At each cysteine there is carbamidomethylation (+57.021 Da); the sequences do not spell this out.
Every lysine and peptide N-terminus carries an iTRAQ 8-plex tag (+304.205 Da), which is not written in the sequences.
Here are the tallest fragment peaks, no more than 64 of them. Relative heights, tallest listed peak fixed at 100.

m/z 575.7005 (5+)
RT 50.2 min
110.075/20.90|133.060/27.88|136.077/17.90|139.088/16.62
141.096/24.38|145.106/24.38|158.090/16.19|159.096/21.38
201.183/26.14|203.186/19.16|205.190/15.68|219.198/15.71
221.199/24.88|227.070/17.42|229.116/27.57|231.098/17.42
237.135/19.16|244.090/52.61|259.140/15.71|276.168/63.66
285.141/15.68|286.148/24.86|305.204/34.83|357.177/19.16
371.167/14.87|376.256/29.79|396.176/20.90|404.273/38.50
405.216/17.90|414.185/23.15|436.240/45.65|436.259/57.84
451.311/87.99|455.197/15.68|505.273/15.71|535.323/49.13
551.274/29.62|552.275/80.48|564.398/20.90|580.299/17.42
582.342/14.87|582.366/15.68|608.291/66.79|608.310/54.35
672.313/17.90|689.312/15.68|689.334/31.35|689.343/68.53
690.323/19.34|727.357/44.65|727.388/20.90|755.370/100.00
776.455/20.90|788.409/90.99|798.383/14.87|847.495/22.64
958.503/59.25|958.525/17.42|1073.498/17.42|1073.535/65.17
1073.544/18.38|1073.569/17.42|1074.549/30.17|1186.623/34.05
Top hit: VMLQATGETITEDDIEELMK 0.90
Modified residues: only the fixed ones; Formula: C109[13C]14H208N28[15N]2O43S2; Calculated mass: 2873.4863 Da; Share of listed intensity explained: 17%; Bond coverage: 6 of 19; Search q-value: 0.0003; Taxon: Felis catus
Matched peaks:
| m/z | ion |
|---|---|
| 404.273 | b1 |
| 451.311 | y1 |
| 535.323 | b2 |
| 582.366 | y2 |
| 755.370 | y10-NH3++ |
| 776.455 | b4 |
| 847.495 | b5 |

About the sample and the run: Derived from Felis catus. Sample details: time: 7 days post-infection. Proteolysis was carried out with trypsin. MS/MS acquired on TripleTOF 5600.